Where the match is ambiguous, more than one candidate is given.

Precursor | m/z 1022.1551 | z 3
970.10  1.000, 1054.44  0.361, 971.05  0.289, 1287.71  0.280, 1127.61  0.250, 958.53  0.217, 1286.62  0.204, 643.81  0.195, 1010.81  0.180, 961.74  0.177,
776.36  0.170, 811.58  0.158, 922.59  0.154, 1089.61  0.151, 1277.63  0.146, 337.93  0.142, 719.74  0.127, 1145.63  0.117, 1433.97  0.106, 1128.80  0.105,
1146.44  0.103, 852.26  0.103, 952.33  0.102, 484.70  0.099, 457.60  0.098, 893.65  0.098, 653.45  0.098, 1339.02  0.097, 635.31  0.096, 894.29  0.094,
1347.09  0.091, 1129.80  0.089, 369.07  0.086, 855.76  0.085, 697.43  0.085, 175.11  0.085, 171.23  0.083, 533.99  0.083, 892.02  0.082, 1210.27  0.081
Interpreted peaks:
ion	m/z
y1+	175.11
y10++	643.81
y5+	697.43
y6+	811.58
b9+	958.53
y16++	970.10
y18++	1054.44
y19++	1089.61
b21++	1127.61
y10+	1286.62
Match: NTASQKEQAPAPPNNTEPHQLNDYLMR
Estimated probability: 90%
Not ruled out: none
Elemental formula: C129H202N40O45S
Mass error: -1.1 ppm
Explained intensity: 42%
Backbone bonds with an ion: 7 of 26
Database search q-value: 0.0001
Protein's organism: Xenopus laevis
Order not shown by the fragments: N1-Q8, P10-A11, P12-E17, P18-L21, D23-M26

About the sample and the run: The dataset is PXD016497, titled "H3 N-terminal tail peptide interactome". Source species: Xenopus laevis. Sample details: material: egg extract; extract: biotinylated H3.3 N-terminal tail peptide pull-down, streptavidin beads. The digesting enzyme was trypsin. MS instrument: Orbitrap Fusion | fragmentation: HCD. The fragment scans are low resolution (about ±0.5 m/z).